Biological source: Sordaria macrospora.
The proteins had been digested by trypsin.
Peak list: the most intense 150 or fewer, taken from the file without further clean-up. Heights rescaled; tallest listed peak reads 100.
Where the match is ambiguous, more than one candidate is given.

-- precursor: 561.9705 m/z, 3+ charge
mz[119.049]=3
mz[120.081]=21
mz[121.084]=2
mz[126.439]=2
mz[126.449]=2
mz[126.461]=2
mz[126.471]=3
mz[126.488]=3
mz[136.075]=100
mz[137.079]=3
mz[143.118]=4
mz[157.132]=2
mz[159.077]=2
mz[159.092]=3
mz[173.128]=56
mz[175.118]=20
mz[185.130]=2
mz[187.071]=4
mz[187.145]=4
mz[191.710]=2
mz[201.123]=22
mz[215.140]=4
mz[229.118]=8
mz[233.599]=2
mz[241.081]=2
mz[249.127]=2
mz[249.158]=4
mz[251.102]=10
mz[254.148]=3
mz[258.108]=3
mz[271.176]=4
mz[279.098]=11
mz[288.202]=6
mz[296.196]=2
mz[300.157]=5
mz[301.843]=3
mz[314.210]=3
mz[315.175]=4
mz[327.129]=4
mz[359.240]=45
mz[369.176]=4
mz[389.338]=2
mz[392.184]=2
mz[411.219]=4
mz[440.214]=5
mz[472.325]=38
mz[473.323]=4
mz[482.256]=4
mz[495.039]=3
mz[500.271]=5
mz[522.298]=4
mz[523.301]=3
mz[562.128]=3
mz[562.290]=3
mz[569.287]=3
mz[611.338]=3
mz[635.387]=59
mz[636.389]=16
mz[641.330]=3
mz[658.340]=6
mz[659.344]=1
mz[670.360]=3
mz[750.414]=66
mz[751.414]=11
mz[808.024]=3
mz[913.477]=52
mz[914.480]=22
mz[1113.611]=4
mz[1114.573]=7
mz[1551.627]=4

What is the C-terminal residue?
Arginine, written R.

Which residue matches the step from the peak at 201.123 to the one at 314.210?
The two peaks differ by 113.087; this matches leucine or isoleucine (L/I), residue mass 113.084.

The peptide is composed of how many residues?
Its length is 15 residues.

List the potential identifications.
{"SLLDAASIYDYLALR": "very strong"}

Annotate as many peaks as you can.
  175.12 y1
  288.20 y2
  359.24 y3
  472.33 y4
  635.39 y5
  750.41 y6
  913.48 y7
  201.12 b2
  314.21 b3
  500.27 b5
  658.34 b7
  271.18 y2-17
  296.20 b3-18
  411.22 b4-18
  482.26 b5-18
  173.13 a2
  157.13 internal-LA-28
  159.08 internal-AS
  185.13 internal-LA
  187.07 internal-DA
  229.12 internal-LD
  251.10 internal-YD-28
  258.11 internal-DAA
  279.10 internal-YD
  300.16 internal-LDA
  392.18 internal-IYD
  136.08 immonium Y
  137.08 immonium Y 13C
  636.39 y5 13C
  659.34 b7 13C
  751.41 y6 13C
  914.48 y7 13C

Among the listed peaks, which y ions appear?
y1, y2, y3, y4, y5, y6 and y7.

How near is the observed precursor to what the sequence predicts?
The calculated m/z equals 561.9699; accordingly, the error equals +1.0 ppm.

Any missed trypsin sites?
The peptide contains none.